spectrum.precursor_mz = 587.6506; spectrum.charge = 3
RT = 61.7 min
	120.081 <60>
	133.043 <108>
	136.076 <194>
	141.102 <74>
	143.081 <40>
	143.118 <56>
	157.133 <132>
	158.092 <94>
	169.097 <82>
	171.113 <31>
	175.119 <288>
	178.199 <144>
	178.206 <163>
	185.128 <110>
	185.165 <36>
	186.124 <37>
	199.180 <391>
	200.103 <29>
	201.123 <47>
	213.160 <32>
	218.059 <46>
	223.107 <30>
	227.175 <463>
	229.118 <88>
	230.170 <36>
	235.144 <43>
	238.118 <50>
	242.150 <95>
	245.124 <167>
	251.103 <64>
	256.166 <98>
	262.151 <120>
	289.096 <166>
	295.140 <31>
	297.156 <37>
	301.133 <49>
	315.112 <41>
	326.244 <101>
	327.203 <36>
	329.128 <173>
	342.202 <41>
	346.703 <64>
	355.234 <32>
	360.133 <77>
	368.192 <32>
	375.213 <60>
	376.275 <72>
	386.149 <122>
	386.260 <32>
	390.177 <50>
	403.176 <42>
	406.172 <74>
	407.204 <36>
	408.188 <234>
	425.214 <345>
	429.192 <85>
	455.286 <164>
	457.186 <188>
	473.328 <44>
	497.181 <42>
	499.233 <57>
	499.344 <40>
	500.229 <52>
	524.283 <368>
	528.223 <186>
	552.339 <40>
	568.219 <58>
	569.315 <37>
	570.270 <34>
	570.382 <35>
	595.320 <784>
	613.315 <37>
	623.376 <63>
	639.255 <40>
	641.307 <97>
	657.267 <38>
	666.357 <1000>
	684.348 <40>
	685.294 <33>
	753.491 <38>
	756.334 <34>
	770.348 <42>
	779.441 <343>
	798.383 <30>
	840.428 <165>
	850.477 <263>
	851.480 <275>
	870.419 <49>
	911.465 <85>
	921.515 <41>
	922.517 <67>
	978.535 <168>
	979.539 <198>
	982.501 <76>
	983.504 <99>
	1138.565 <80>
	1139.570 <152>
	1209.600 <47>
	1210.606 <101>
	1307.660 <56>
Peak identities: y1 +R at 175.12 | y2 +S at 262.15 | y3 +Y at 425.21 | y4 +V at 524.28 | y5 +A at 595.32 | y6 +A at 666.36 | y7 +L at 779.44 | y8 +A at 850.48 | y9 +A at 921.52 | y10 +G at 978.54 | y11 +C[+57.0215] at 1138.57 | y12 +A at 1209.60 | b2 +IL at 227.18 | b3 +V at 326.24 | b4 +E at 455.29 | b5 +P at 552.34 | b6 +A at 623.38 | b8 +C[+57.0215]G at 840.43 | b9 +A at 911.47 | b10 +A at 982.50 | y1-NH3 at 158.09 | y2-NH3 at 245.12 | y3-H2O at 407.20 | y3-NH3 at 408.19 | a2 at 199.18 | int PA-CO at 141.10 | int AA at 143.08 | int AV-CO at 143.12 | int AL-CO at 157.13 | int PA at 169.10 | int AV at 171.11 | int AL at 185.13 | int LV-CO at 185.17 | int GAA at 200.10 | int VE-CO at 201.12 | int LV at 213.16 | int C[+57.0215]G at 218.06 | int YS-CO at 223.11 | int VE at 229.12 | int AAV at 242.15 | int YS at 251.10 | int AAL at 256.17 | int AC[+57.0215]G at 289.10 | int AALA at 327.20 | int PAC[+57.0215] at 329.13 | int LVE at 342.20 | int LAAV at 355.23 | int AC[+57.0215]GA at 360.13 | int PAC[+57.0215]G at 386.15 | int PAC[+57.0215]GA at 457.19 | int PAC[+57.0215]GAA at 528.22 | imm C(cam) at 133.04 | imm Y at 136.08 | y8 M+1 at 851.48 | y10 M+1 at 979.54
Putative IDs:
- ILVEPAC[+57.0215]GAALAAVYSR (confidence 0.99)
Modifications: carbamidomethylation on C7
Monoisotopic mass: 1759.9291 Da
Mass error: +0.5 ppm
Explained intensity: 78%
Backbone bonds with an ion: 15 of 16
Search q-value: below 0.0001
Protein match: L-serine dehydratase/L-threonine deaminase (Sds, Q8VBT2)
Protein's organism: Mus musculus
Order not shown by the fragments: none

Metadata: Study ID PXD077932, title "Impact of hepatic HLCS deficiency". Sample origin: Mus musculus. Recorded for this sample: run type: fraction series; material: liver; genotype: Hlcs floxed; time: 24 h fasted; tmt mix: eGFP-injected control and iCre-injected Hlcs liver knockout; fraction: 13. The proteins were cleaved with trypsin. Spectra were recorded on Orbitrap Fusion Lumos using HCD fragmentation.